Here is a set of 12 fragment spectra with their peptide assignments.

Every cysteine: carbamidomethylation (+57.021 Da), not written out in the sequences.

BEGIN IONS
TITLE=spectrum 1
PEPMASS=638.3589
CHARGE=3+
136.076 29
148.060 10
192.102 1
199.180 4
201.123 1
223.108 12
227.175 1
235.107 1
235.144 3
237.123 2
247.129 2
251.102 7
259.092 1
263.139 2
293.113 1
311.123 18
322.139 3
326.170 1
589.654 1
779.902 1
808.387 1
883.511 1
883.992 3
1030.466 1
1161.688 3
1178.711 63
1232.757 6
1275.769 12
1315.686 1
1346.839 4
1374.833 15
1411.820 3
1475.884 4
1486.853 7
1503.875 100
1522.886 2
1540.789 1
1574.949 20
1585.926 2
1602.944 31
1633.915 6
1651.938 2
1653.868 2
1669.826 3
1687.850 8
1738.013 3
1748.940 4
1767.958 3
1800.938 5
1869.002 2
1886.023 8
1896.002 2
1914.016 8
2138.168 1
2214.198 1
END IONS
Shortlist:
1) RKKRLGPGGLDPVEVYE (90%)
PTMs: none
Monoisotopic mass: 1912.0530 Da
Protein: Hsp90 co-chaperone Cdc37 (CDC37, Q16543)
Fragment annotation:
m/z 1503.875: b14
m/z 1178.711: b11
m/z 1602.944: b15
m/z 136.076: imm Y
m/z 1574.949: a15
m/z 311.123: y2
m/z 1374.833: b13
m/z 1275.769: b12
m/z 148.060: y1
m/z 1486.853: b14-NH3
m/z 1346.839: a13
m/z 1475.884: a14
m/z 1161.688: b11-NH3
m/z 235.144: int. VY-CO
m/z 263.139: int. VY
m/z 1585.926: b15-NH3
m/z 883.511: b16++
m/z 326.170: int. LDP
m/z 293.113: y2-H2O

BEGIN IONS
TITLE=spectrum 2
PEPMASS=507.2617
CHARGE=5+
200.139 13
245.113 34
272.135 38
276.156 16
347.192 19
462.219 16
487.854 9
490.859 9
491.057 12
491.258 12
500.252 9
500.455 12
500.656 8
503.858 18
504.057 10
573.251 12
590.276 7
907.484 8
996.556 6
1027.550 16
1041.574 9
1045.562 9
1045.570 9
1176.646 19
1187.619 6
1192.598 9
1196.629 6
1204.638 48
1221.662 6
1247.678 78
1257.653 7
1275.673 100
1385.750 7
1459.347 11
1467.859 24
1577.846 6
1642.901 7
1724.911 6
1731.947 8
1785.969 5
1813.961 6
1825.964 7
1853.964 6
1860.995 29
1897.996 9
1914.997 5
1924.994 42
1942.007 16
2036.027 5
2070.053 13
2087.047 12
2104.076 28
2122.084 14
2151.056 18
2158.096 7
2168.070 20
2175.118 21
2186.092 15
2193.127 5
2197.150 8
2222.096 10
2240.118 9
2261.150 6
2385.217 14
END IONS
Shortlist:
1) RDRRIYANM[Oxidation]FKKFAEQDAKE (90%)
PTMs: oxidation on M9
Monoisotopic mass: 2531.2703 Da
Protein: Peptidyl-prolyl cis-trans isomerase FKBP5 (FKBP5, Q13451)
Fragment annotation:
m/z 1275.673: b10-CH4SO
m/z 1924.994: b15-H2O
m/z 272.135: b2
m/z 2168.070: b17-H2O
m/z 347.192: y3
m/z 503.858: prec-NH3^5
m/z 1027.550: b8-H2O
m/z 276.156: y2
m/z 462.219: y4
m/z 2186.092: b17
m/z 2385.217: b19
m/z 2122.084: b17-CH4SO
m/z 2087.047: y17-H2O
m/z 573.251: y5-NH3
m/z 504.057: prec-NH3^5 13C
m/z 1045.562: b8
m/z 1192.598: b9
m/z 2240.118: b18-NH3
m/z 907.484: b14++
m/z 2197.150: y18-CH4SO
m/z 2158.096: a17
m/z 590.276: y5
m/z 1813.961: b14
m/z 1724.911: b13-H2O
m/z 1577.846: b12-H2O
m/z 2261.150: y18
m/z 2193.127: b18-CH4SO
m/z 1785.969: a14

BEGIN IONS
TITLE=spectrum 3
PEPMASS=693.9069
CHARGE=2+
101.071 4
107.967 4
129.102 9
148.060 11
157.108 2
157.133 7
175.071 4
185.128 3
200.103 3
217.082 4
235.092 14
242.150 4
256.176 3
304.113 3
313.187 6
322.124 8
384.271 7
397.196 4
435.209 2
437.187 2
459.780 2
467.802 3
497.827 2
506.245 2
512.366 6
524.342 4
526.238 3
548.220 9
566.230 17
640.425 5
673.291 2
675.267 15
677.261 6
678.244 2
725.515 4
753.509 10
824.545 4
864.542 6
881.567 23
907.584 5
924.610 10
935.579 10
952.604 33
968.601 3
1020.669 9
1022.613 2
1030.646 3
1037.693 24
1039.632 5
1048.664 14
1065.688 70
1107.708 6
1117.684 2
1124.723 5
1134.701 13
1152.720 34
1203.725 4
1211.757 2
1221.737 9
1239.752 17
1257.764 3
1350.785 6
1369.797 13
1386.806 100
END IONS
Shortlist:
1) RVKKQLQALSSE (99%)
PTMs: none
Monoisotopic mass: 1385.7991 Da
Protein: Radixin (RDX, P35241)
Fragment annotation:
m/z 1386.806: prec
m/z 1065.688: b9
m/z 1152.720: b10
m/z 952.604: b8
m/z 1037.693: a9
m/z 881.567: b7
m/z 1239.752: b11
m/z 235.092: y2
m/z 1048.664: b9-NH3
m/z 1134.701: b10-H2O
m/z 148.060: y1
m/z 935.579: b8-NH3
m/z 924.610: a8
m/z 753.509: b6
m/z 1221.737: b11-H2O
m/z 322.124: y3
m/z 384.271: b3
m/z 157.133: int. AL-CO
m/z 512.366: b4
m/z 864.542: b7-NH3
m/z 313.187: int. LQA
m/z 1124.723: a10
m/z 640.425: b5
m/z 242.150: int. QL
m/z 175.071: int. SS
m/z 101.071: imm Q
m/z 524.342: b9-H2O++
m/z 725.515: a6
m/z 217.082: y2-H2O
m/z 185.128: int. AL
m/z 256.176: b2
m/z 467.802: b8-H2O++
m/z 200.103: int. QA
m/z 304.113: y3-H2O
m/z 506.245: y5
m/z 1211.757: a11
m/z 435.209: y4

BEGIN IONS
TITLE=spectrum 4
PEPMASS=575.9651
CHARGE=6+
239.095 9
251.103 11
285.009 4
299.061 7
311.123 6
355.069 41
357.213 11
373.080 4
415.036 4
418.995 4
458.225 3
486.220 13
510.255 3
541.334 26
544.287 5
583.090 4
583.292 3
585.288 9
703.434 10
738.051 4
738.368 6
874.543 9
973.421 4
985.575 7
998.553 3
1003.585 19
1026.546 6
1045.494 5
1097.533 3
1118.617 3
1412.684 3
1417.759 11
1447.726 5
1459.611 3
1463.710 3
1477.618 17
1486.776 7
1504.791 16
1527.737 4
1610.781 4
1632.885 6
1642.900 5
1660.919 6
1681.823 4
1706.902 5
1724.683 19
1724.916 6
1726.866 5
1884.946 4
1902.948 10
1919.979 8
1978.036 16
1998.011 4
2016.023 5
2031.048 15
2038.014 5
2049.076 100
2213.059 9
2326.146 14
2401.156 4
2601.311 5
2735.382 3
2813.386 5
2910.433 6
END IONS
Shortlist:
1) AIKLDPHNHVLYSNRSAAYAKKGDYQKAYE (90%)
PTMs: none
Monoisotopic mass: 3449.7480 Da
Protein: Stress-induced-phosphoprotein 1 (STIP1, P31948)
Fragment annotation:
m/z 541.334: b5
m/z 2326.146: y20
m/z 2213.059: y19
m/z 1026.546: b9
m/z 311.123: y2
m/z 2910.433: y25
m/z 2813.386: y24
m/z 973.421: y8
m/z 510.255: y4
m/z 998.553: a9
m/z 1463.710: y12

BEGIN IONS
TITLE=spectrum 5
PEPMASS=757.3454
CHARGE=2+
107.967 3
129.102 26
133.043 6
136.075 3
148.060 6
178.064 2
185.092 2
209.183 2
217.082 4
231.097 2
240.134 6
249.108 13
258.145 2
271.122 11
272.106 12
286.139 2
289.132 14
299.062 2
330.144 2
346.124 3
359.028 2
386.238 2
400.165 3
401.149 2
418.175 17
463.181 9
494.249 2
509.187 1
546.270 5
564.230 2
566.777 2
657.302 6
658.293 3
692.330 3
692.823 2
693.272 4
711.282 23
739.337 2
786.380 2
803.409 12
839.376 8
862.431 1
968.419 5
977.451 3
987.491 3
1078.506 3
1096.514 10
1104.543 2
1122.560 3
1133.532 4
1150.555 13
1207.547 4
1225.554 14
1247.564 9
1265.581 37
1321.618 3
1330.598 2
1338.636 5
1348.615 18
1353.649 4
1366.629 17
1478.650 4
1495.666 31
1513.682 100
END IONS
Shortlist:
1) CKEKEKPSYDTE (99%)
PTMs: only the fixed ones
Monoisotopic mass: 1512.6766 Da
Protein: Calcyclin-binding protein (CACYBP, Q9HB71)
Fragment annotation:
m/z 1513.682: prec
m/z 1265.581: b10
m/z 711.282: y6
m/z 1348.615: b11-H2O
m/z 1366.629: b11
m/z 418.175: b3
m/z 1225.554: y10
m/z 289.132: b2
m/z 249.108: y2
m/z 1150.555: b9
m/z 272.106: b2-NH3
m/z 803.409: b6
m/z 271.122: b2-H2O
m/z 1096.514: y9
m/z 463.181: int. PSYD
m/z 1247.564: b10-H2O
m/z 839.376: y7
m/z 657.302: b5-H2O
m/z 133.043: a1
m/z 148.060: y1
m/z 240.134: int. KE-H2O
m/z 546.270: b4
m/z 968.419: y8
m/z 1338.636: a11
m/z 1133.532: b9-NH3
m/z 1207.547: y10-H2O
m/z 693.272: y6-H2O
m/z 217.082: int. DT
m/z 1353.649: y11
m/z 1078.506: y9-H2O
m/z 1122.560: a9
m/z 987.491: b8
m/z 346.124: y3-H2O
m/z 400.165: b3-H2O
m/z 136.075: imm Y
m/z 231.097: y2-H2O
m/z 185.092: int. PS
m/z 564.230: int. PSYDT
m/z 386.238: int. KEK
m/z 786.380: b6-NH3
m/z 258.145: int. KE
m/z 494.249: b8++
m/z 401.149: b3-NH3
m/z 566.777: b9-H2O++
m/z 509.187: y4-H2O

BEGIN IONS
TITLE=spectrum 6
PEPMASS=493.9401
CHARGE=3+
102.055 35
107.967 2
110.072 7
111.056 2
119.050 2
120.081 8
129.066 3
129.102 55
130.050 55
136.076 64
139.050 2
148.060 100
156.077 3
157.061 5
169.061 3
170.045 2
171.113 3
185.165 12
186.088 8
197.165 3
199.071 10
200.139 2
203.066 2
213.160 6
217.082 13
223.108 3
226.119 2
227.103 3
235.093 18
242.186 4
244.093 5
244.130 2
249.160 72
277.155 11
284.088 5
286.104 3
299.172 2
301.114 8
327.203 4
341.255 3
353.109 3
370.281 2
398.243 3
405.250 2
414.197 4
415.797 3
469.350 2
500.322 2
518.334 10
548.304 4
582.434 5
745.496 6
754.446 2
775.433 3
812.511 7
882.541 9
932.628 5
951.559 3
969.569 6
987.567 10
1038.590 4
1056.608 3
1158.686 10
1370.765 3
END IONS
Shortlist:
1) YIKLKVIGQDSSE (99%)
PTMs: none
Monoisotopic mass: 1478.7981 Da
Protein: Small ubiquitin-related modifier 1 (SUMO1, P63165)
Fragment annotation:
m/z 148.060: y1
m/z 249.160: a2
m/z 136.076: imm Y
m/z 130.050: y1-H2O
m/z 102.055: imm E
m/z 235.093: y2
m/z 217.082: y2-H2O
m/z 185.165: int. VI-CO
m/z 277.155: b2
m/z 1158.686: b10
m/z 518.334: b4
m/z 301.114: int. GQD
m/z 186.088: int. GQ
m/z 213.160: int. VI
m/z 745.496: b6
m/z 244.093: int. QD
m/z 242.186: int. IK
m/z 414.197: int. IGQD
m/z 341.255: int. LKV
m/z 171.113: int. IG
m/z 405.250: b3
m/z 203.066: int. DS
m/z 299.172: int. IGQ
m/z 469.350: int. KLKV
m/z 370.281: int. KLK
m/z 500.322: b4-H2O

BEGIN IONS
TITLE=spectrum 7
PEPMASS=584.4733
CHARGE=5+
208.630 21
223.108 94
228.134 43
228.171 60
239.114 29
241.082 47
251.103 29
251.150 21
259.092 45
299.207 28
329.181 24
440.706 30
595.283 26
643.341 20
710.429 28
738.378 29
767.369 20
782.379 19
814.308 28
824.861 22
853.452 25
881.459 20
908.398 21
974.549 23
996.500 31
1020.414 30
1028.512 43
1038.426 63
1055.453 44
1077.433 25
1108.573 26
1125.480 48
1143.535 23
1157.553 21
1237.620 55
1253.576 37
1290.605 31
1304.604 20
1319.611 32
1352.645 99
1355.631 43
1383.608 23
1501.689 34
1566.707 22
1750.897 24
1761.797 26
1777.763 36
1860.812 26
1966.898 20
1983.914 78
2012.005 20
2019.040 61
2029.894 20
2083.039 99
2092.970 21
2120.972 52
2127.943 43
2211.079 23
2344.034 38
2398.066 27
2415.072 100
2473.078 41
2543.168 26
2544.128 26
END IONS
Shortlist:
1) VKATAGDTHLGGEDFDNRLVNHFM[Oxidation]EE (90%)
PTMs: oxidation on M24
Monoisotopic mass: 2917.3301 Da
Fragment annotation:
m/z 1352.645: b14
m/z 228.171: b2
m/z 1237.620: b13
m/z 259.092: y2-H2O
m/z 1355.631: y11-CH4SO
m/z 299.207: b3
m/z 1108.573: b12
m/z 1860.812: y16-CH4SO
m/z 2211.079: b21
m/z 1566.707: y12
m/z 1304.604: y10
m/z 643.341: b7

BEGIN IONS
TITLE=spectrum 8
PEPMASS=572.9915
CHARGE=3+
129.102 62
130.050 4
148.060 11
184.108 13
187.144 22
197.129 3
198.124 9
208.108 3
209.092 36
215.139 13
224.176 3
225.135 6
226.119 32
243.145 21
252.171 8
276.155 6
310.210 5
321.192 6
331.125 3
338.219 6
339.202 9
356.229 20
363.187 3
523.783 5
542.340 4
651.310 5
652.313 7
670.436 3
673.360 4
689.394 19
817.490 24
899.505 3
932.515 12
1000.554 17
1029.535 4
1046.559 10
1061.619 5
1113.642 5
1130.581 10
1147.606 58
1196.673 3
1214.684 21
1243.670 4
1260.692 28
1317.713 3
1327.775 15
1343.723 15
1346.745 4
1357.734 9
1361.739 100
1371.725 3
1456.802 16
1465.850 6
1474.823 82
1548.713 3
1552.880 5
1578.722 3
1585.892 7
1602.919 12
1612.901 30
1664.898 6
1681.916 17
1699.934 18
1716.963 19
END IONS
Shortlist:
1) NKITITNDKGRLSKE (99%)
PTMs: none
Monoisotopic mass: 1715.9530 Da
Fragment annotation:
m/z 1361.739: y12
m/z 1474.823: y13
m/z 1147.606: y10
m/z 226.119: b2-NH3
m/z 1260.692: y11
m/z 817.490: y7
m/z 187.144: int. IT-CO
m/z 243.145: b2
m/z 356.229: b3
m/z 1716.963: prec
m/z 689.394: y6
m/z 1456.802: y13-H2O
m/z 1343.723: y12-H2O
m/z 215.139: int. IT
m/z 1602.919: y14
m/z 932.515: y8
m/z 148.060: y1
m/z 1046.559: y9
m/z 1130.581: y10-NH3
m/z 339.202: b3-NH3
m/z 1585.892: y14-NH3
m/z 276.155: y2
m/z 338.219: b3-H2O
m/z 225.135: b2-H2O
m/z 523.783: y9++
m/z 1552.880: b14-NH3
m/z 1029.535: y9-NH3
m/z 130.050: y1-H2O
m/z 1243.670: y11-NH3
m/z 197.129: int. IT-H2O
m/z 363.187: y3
m/z 331.125: int. TND

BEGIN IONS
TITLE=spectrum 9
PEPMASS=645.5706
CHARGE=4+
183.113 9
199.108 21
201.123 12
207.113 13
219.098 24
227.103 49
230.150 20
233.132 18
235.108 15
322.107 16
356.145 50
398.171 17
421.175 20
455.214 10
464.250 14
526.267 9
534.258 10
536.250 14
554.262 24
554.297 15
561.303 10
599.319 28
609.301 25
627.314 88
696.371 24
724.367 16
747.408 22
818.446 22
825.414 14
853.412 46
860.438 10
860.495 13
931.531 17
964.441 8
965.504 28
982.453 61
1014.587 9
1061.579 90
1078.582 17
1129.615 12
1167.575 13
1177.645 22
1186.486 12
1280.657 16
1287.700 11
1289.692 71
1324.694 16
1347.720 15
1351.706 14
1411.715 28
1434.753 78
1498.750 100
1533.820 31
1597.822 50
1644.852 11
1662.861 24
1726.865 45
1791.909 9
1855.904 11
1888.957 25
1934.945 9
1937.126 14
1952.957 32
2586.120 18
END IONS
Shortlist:
1) TKSFYPEEVSSM[Oxidation]VLTKM[Oxidation]KEIAE (99%)
PTMs: oxidation on M12 and oxidation on M17
Monoisotopic mass: 2578.2546 Da
Protein: Heat shock cognate 71 kDa protein (HSPA8, P11142)
Fragment annotation:
m/z 1498.750: y13
m/z 627.314: b5
m/z 1434.753: y13-CH4SO
m/z 982.453: b8
m/z 356.145: int. PEE
m/z 1597.822: y14
m/z 227.103: int. PE
m/z 853.412: b7
m/z 1726.865: y15
m/z 1952.957: y17
m/z 1533.820: y14-CH4SO
m/z 599.319: a5
m/z 965.504: y8
m/z 1411.715: y12
m/z 1888.957: y17-CH4SO
m/z 609.301: b5-H2O
m/z 696.371: a6
m/z 1662.861: y15-CH4SO
m/z 219.098: y2
m/z 1177.645: y10
m/z 199.108: int. PE-CO
m/z 421.175: int. VSSM[Oxidation]
m/z 230.150: b2
m/z 1078.582: y9
m/z 398.171: int. SFY
m/z 724.367: b6
m/z 322.107: int. SSM[Oxidation]
m/z 1324.694: y11
m/z 1347.720: y12-CH4SO
m/z 235.108: int. SF
m/z 464.250: b4
m/z 825.414: a7
m/z 207.113: int. SF-CO
m/z 1855.904: y16
m/z 455.214: int. PEEV
m/z 1791.909: y16-CH4SO
m/z 1014.587: y9-CH4SO
m/z 526.267: int. KSFY
m/z 1934.945: y17-H2O
m/z 964.441: b8-H2O

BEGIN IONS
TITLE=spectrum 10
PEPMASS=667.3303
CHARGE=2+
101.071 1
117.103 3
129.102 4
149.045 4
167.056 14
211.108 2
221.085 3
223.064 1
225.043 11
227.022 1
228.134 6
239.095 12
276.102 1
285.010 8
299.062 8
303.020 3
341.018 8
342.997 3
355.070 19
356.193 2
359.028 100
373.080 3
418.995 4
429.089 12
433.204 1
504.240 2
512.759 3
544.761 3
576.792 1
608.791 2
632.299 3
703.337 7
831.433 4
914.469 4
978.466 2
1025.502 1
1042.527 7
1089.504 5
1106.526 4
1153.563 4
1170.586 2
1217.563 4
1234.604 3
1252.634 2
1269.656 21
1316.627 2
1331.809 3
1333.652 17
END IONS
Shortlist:
1) VQQM[Oxidation]KAQAREE (90%)
PTMs: oxidation on M4
Monoisotopic mass: 1332.6456 Da
Fragment annotation:
m/z 1333.652: prec
m/z 703.337: y6
m/z 1042.527: y9-CH4SO
m/z 228.134: b2
m/z 1089.504: y9-NH3
m/z 1217.563: y10-NH3
m/z 1106.526: y9
m/z 831.433: y7
m/z 914.469: y8-CH4SO
m/z 544.761: y9-H2O++
m/z 632.299: y5
m/z 356.193: b3
m/z 1170.586: y10-CH4SO
m/z 608.791: y10-H2O++
m/z 504.240: y4
m/z 211.108: b2-NH3
m/z 978.466: y8
m/z 433.204: y3
m/z 101.071: imm Q

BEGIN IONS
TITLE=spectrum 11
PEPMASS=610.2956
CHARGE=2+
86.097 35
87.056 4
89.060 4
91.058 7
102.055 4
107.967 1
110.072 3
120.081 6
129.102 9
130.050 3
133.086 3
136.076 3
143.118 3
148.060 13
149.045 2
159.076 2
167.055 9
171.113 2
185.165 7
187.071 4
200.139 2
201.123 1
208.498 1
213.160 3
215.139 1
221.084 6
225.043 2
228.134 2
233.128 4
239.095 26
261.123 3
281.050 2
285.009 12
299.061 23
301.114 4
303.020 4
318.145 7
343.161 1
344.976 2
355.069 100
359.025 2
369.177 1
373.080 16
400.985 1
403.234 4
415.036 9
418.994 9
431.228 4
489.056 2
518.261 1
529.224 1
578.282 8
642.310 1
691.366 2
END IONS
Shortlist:
1) GENLDLPYGLE (99%)
PTMs: none
Monoisotopic mass: 1218.5768 Da
Protein: Peptidyl-prolyl cis-trans isomerase FKBP4 (FKBP4, Q02790)
Fragment annotation:
m/z 86.097: imm L/I
m/z 148.060: y1
m/z 578.282: y5
m/z 102.055: imm E
m/z 301.114: b3
m/z 187.071: b2
m/z 87.056: imm N
m/z 130.050: y1-H2O
m/z 136.076: imm Y
m/z 691.366: y6
m/z 159.076: a2
m/z 642.310: b6
m/z 529.224: b5

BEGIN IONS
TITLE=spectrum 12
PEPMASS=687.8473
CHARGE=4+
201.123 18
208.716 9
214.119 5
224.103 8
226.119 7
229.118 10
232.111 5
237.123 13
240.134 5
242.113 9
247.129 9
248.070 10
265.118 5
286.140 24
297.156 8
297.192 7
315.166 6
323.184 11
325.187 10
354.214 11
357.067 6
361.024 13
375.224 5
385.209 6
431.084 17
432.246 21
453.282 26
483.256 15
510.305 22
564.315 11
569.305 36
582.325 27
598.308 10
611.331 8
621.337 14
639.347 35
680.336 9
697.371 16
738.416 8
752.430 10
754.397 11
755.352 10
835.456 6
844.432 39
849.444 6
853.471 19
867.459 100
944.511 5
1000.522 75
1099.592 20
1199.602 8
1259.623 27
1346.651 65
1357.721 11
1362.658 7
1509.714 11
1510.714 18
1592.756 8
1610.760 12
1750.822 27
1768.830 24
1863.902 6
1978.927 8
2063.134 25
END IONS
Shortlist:
1) [Acetyl]-SKGPAVGIDLGTTYSCVGVFQHGKVE (99%)
PTMs: acetylation on the N-terminus
Monoisotopic mass: 2747.3589 Da
Protein: Heat shock cognate 71 kDa protein (HSPA8, P11142)
Fragment annotation:
m/z 867.459: b9
m/z 1000.522: y9
m/z 1346.651: y12
m/z 844.432: y7
m/z 569.305: y5
m/z 639.347: b7
m/z 1750.822: y16-H2O
m/z 1259.623: y11
m/z 582.325: b6
m/z 1768.830: y16
m/z 286.140: int. GID
m/z 432.246: y4
m/z 1099.592: y10
m/z 1510.714: y13 13C
m/z 483.256: b5
m/z 621.337: b7-H2O
m/z 237.123: int. TY-CO
m/z 1610.760: y14
m/z 1509.714: y13
m/z 323.184: int. HGK
m/z 564.315: b6-H2O
m/z 354.214: int. KGPA
m/z 325.187: int. GPAV
m/z 229.118: y2-H2O
m/z 248.070: int. SC
m/z 752.430: b8
m/z 680.336: y6-NH3
m/z 247.129: y2
m/z 1592.756: y14-H2O
m/z 297.156: b3-H2O
m/z 611.331: b13-H2O++
m/z 1978.927: y18-H2O
m/z 226.119: int. GPA
m/z 849.444: b9-H2O
m/z 1863.902: y17-H2O
m/z 385.209: int. VGID
m/z 315.166: b3
m/z 240.134: b2-H2O
m/z 265.118: int. TY
m/z 375.224: y3

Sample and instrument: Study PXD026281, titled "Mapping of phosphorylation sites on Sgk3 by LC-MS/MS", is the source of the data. Species sampled: Homo sapiens. The study maps phosphorylation sites on recombinant human Sgk3 kinase purified from two expression hosts, insect Sf9 cells and human HEK 293T cells, to check stimulation loop, turn motif and hydrophobic motif phosphorylation. Each purified protein was digested with GluC and analysed by LC-MS/MS. Sample details: strain: HEK 293T cells (expression host); material: purified recombinant Sgk3 protein; extract: GluC digest. Protease: Glu-C. Mass spectrometer used: Q Exactive. Where isotope peaks gave a fragment's charge, it was converted to its singly charged m/z.